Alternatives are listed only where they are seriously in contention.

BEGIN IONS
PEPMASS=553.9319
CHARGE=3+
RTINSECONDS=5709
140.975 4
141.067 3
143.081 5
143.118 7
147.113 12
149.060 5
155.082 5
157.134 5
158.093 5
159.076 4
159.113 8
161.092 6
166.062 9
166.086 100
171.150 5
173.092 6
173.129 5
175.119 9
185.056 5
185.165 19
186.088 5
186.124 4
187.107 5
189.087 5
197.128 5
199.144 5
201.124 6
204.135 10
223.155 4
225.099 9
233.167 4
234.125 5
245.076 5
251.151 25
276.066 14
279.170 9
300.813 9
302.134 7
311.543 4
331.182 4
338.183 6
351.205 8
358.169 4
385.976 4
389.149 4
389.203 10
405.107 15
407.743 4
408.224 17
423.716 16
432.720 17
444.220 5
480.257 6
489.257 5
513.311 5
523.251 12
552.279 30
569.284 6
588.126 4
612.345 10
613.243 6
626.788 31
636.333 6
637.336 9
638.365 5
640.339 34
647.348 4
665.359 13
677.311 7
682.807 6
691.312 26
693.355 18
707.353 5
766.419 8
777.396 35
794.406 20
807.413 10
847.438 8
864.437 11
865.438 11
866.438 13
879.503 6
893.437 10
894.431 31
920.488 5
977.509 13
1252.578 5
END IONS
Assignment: ARESPVHSIC[Carbamidomethyl]DELF, firm, 99%
Chemical formula: C71H110N20O24S | Theoretical neutral mass: 1658.7723 Da | Bonds covered: 9 of 13 | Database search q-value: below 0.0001 | Source protein: Fructose-1,6-bisphosphatase 1 (Fbp1, P19112) | Location: 350-363 | Taxon: Rattus norvegicus | Neutral mass: 1658.774 Da
Ion assignments: y_1 = 166.086 | y_2 = 279.170 | internal IC[Carbamidomethyl]D = 389.149 | b_7++ = 389.203 | internal C[Carbamidomethyl]DE = 405.107 | b_8-H2O++ = 423.716 | b_8++ = 432.720 | b_4 = 444.220 | b_9-H2O++ = 480.257 | b_9++ = 489.257 | b_10++ = 569.284 | a_6 = 612.345 | b_11++ = 626.788 | b_6 = 640.339 | b_12-NH3++ = 682.807 | b_12++ = 691.312 | b_7 = 777.396 | b_8 = 864.437 | b_9 = 977.509 | b_11 = 1252.578
Probably mixed in: IHSVDLQATGLDGFGK (3+), giving y_1 = 147.113 | y_2 = 204.135 | b_2 = 251.151 | b_3 = 338.183 | y_3 = 351.205 | y_4 = 408.224 | y_5 = 523.251 | b_5 = 552.279 | y_6 = 636.333 | b_6 = 665.359 | y_7 = 693.355 | y_8 = 794.406 | y_9 = 865.438

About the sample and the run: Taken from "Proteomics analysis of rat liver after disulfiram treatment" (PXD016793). The sample was prepared from Rattus norvegicus. Sample conditions: strain: Sprague-Dawley; material: liver; treatment: none (standard diet alone); dose: 0 mg/kg body weight; medium: standard diet; time: 12 weeks. The protein sample was treated with trypsin for digestion. Fragmentation by HCD; spectra measured on Q Exactive.